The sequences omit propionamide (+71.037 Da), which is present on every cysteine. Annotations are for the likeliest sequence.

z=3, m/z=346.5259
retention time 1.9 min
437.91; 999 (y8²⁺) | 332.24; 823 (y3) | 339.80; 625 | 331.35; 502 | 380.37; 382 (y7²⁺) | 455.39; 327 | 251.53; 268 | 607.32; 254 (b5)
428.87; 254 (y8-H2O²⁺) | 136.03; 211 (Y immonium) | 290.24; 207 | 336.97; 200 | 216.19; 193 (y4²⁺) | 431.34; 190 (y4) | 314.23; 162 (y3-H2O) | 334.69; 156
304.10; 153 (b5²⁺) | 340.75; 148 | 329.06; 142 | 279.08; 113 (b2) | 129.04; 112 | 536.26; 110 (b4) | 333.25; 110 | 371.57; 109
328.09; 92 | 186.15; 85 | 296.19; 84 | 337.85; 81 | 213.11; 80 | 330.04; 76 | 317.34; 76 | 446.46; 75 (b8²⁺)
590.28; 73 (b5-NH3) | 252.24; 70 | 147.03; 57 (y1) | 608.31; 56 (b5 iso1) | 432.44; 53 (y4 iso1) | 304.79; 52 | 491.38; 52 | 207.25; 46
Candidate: YDKEAVGKK, 99%
Monoisotopic mass: 1036.5553 Da; Cleavages seen: 6 of 8; Order not shown by the fragments: K3-E4, G7-K8

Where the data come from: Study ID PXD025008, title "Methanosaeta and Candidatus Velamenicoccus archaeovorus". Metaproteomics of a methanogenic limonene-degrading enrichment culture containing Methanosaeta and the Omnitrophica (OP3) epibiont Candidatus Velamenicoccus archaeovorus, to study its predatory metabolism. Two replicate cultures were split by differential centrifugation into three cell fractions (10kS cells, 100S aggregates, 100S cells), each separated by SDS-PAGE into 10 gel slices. The sample: run type: fraction series; organism: Methanosaeta and Candidatus Velamenicoccus archaeovorus (enrichment culture); material: cells; medium: methanogenic medium with limonene as carbon source; extract: 10 000 S pellet (10kS cells); fraction: gel slice 04. Digestion protease: trypsin. Peptides were fragmented with CID and the spectra were recorded on LTQ Orbitrap Velos. Low-resolution MS/MS; allow 0.5 m/z on fragment masses.